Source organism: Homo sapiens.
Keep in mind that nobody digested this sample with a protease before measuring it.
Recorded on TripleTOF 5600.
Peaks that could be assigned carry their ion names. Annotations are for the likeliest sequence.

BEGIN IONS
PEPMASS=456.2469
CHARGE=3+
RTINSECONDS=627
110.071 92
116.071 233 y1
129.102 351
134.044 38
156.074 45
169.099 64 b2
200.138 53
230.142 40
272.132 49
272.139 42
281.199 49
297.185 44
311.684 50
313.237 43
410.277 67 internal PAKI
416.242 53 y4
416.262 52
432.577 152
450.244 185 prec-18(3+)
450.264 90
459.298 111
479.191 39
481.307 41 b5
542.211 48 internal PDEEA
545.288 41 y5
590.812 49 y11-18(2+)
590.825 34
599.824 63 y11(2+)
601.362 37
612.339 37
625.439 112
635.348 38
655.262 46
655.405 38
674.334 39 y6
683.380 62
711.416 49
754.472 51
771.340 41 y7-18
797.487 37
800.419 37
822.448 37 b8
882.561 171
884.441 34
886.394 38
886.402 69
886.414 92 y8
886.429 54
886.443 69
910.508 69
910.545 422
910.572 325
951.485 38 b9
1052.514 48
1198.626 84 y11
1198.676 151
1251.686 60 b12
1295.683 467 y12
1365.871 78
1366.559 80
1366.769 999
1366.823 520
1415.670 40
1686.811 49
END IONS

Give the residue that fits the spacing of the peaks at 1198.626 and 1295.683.
Delta = 97.057; match: proline (P) (residue mass 97.053).

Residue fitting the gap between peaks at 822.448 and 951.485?
Gap of 129.037 observed, consistent with residue mass 129.043 for glutamate (E).

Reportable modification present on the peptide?
No, none.

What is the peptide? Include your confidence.
APAKIPDEEATKP
Estimated probability: 0.99